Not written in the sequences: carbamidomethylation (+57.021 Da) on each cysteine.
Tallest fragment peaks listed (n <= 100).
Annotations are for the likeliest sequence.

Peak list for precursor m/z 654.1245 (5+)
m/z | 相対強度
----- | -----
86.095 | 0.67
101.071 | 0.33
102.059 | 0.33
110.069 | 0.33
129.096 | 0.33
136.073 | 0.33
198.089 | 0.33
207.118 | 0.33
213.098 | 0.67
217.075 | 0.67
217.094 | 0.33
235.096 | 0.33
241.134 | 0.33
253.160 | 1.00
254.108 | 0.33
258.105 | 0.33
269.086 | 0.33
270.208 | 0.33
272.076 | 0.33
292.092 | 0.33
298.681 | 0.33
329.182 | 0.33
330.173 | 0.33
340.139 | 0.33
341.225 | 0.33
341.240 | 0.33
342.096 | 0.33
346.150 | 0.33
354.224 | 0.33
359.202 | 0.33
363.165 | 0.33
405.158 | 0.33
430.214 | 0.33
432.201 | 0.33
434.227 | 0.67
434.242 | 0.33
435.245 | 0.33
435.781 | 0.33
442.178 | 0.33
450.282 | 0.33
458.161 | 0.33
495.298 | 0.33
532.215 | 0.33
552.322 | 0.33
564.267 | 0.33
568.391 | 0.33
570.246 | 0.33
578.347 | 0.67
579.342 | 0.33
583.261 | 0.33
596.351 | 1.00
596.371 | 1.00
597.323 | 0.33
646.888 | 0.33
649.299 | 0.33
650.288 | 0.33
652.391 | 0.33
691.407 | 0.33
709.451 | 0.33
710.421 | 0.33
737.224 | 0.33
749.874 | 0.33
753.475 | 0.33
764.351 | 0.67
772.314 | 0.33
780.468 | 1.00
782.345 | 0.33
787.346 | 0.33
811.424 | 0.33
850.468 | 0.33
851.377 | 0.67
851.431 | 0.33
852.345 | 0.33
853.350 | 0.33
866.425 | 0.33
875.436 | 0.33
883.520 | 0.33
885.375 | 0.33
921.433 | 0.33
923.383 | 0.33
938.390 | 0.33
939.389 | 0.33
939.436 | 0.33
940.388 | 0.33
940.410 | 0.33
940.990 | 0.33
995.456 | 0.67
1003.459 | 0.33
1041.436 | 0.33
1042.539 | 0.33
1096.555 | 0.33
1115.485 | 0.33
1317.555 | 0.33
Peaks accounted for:
y4 434.227
y6 649.299
y7 764.351
y8 851.377
y9 938.390
b4 495.298
b5 596.351
b5 2+ 298.681
b6 709.451
b7 780.468
y3-NH3 346.150
b2-NH3 253.160
b5-H2O 578.347
b5-NH3 579.342
b6-H2O 691.407
prec-NH3 5+ 650.288
immonium L/I 86.095
immonium Q 101.071
immonium H 110.069
y9 iso1 939.389
y9 iso2 940.388
Best match: IRPQTIAAEDTLHDM[Oxidation]GIFSITSSDSQAMGR with an M+2 precursor
Certainty: highly likely
Monoisotopic mass: 3263.5551 Da
Intensity explained: 29%
From protein: Urease subunit beta (ureB, P69996)
Residues: 339-368
Species: Helicobacter pylori
Order not fixed by the main ion series: I1-Q4, A8-T21, S25-Q26, A27-R30

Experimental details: Recorded for this sample: organism: Helicobacter pylori. Proteins were proteolysed with trypsin.